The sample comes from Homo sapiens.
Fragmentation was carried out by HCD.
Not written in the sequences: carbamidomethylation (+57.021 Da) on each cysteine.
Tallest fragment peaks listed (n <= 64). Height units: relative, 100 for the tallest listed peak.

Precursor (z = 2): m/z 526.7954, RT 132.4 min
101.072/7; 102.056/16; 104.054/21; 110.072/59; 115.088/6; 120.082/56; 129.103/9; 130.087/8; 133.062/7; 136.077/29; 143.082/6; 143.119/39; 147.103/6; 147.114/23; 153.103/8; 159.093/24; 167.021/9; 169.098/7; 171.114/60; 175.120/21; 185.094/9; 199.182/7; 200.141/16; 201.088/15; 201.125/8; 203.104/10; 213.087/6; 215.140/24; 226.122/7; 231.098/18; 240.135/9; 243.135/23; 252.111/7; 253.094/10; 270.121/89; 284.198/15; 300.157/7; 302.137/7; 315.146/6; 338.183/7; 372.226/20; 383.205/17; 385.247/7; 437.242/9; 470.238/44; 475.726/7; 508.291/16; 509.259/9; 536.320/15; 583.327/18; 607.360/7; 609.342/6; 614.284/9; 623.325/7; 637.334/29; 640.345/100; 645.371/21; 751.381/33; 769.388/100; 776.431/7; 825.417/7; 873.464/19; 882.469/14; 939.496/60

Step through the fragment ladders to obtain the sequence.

The precursor is at m/z 526.7954, its charge is 2+, and its neutral mass is 1051.576 Da.

y-ion ladder, read starting at the C-terminus, from H2O plus a proton (19.018):
y1 133.062: +114.044 = N
y2 270.121: +137.059 = H
y3 383.205: +113.084 = L/I
y4 470.238: +87.033 = S
y5 583.327: +113.089 = L/I
y6 640.345: +57.018 = G
y7 769.388: +129.043 = E
y8 882.469: +113.081 = L/I
y9 939.496: +57.027 = G
How far from the last y ion to MH+? 113.09 = L/I

b ladder as read from the N-terminus, with a proton (1.007) as the base:
b2 171.114: +170.107 = possibly A + V, or G + L/I (order not shown)
b3 284.198: +113.084 = L/I

Peptide match LGIEGLSLHN; calc. mass 1051.566 Da. The masses do not tell L from I, so that choice is not read from the ladders.

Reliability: secure, 99%
Explained peaks: 133.06 is y1; 270.12 is y2; 383.21 is y3; 470.24 is y4; 583.33 is y5; 640.35 is y6; 769.39 is y7; 882.47 is y8; 939.50 is y9; 171.11 is b2; 284.20 is b3; 252.11 is y2-18; 253.09 is y2-17; 623.33 is y6-17; 751.38 is y7-18; 153.10 is b2-18; 143.12 is a2; 201.13 is internal-LS; 215.14 is internal-IE-28; 243.14 is internal-IE; 300.16 is internal-GIE; 338.18 is internal-SLH; 102.06 is imm(E); 110.07 is imm(H)